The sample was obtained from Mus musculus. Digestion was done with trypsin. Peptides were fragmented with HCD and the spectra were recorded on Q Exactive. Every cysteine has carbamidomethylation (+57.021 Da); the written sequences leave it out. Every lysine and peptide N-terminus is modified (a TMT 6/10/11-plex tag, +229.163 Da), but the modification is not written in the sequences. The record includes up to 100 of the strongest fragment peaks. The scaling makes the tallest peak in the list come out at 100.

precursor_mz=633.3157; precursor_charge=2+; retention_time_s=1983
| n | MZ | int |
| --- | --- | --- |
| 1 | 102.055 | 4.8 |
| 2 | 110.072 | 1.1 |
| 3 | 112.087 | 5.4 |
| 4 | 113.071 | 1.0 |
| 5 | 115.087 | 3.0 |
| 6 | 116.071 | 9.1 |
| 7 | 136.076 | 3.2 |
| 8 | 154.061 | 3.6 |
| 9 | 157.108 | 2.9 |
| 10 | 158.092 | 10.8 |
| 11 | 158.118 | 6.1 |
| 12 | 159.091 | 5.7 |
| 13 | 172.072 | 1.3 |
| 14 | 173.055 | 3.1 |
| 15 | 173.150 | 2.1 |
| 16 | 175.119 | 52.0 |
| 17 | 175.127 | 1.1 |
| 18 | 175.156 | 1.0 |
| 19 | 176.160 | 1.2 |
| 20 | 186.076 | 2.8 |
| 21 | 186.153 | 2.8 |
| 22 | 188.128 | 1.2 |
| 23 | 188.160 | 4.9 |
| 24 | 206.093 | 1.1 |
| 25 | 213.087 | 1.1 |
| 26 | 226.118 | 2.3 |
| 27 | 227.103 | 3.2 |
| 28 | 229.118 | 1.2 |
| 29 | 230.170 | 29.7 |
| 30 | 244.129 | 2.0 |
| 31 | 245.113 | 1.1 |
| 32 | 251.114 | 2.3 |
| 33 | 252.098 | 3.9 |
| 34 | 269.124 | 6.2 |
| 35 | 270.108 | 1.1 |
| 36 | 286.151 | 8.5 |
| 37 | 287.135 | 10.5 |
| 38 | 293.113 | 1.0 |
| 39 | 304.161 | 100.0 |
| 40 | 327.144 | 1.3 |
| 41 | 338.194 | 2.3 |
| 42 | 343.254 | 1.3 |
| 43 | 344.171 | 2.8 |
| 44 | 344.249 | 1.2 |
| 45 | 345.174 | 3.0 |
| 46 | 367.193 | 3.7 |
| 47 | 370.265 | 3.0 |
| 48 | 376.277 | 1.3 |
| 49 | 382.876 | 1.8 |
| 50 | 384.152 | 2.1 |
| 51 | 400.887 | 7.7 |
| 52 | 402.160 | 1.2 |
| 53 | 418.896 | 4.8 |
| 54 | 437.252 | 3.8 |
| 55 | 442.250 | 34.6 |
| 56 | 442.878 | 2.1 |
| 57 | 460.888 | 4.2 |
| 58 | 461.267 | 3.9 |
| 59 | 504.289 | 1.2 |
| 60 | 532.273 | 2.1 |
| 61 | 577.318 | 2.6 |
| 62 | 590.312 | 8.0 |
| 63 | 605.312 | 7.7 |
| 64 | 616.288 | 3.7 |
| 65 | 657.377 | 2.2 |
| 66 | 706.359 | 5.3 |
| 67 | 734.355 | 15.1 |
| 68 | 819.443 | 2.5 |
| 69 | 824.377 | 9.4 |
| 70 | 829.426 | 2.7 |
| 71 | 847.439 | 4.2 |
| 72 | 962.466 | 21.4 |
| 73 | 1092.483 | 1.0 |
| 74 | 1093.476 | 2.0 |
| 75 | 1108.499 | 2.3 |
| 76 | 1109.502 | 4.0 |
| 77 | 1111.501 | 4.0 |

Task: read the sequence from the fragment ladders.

The precursor's neutral mass is 1264.617 Da, given m/z 633.3157 and charge 2+.

Reading from the C-terminal end, the y series starts at water plus a proton (19.018):
y1 175.119: +156.101 = R
y2 304.161: +129.042 = E
y4 532.273: +228.112 = a gap that may be D + L/I, or E + V, or M + P (this step gives no order)
y6 824.377: +292.104 = a gap that may be E + Y (this step gives no order)
Whole peptide (MH+) minus the last y ion: 441.25 = a gap that may be D + P, after taking off the terminal +229.16 (this step gives no order)

b ladder, starting at 1.007 for a proton, read from the N-terminus:
b2 442.250: +441.243 = a gap that may be D + P, after taking off the terminal +229.16 (this step gives no order)
b3 605.312: +163.062 = Y
b4 734.355: +129.043 = E
b5 847.439: +113.084 = L/I
b6 962.466: +115.027 = D
What remains between the final b ion and the whole peptide (MH+, less water)? 285.15 = a gap that may be E + R, or V + W (this step gives no order)

The steps fix (441.243 Da)YELDER, where a mass stands for residues that they leave open. Leu and Ile weigh the same, so both are written L.

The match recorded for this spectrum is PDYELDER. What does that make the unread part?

- [+229.1629]-PD: calculated 441.243, observed 441.243
Total: 1264.614 Da calculated, 1264.617 Da from the precursor.

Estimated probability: 99%
Marked peaks:
imm(E)	102.06
imm(R-NH3)	112.09
imm(Y)	136.08
y1-H2O	157.11
y1-NH3	158.09
y1	175.12
LD internal	229.12
tag ion	230.17
y2-H2O	286.15
y2-NH3	287.14
YE internal	293.11
y2	304.16
y3-NH3	402.16
b2	442.25
y4	532.27
a3	577.32
b3	605.31
a4	706.36
b4	734.36
a5	819.44
y6	824.38
b5-H2O	829.43
b5	847.44
b6	962.47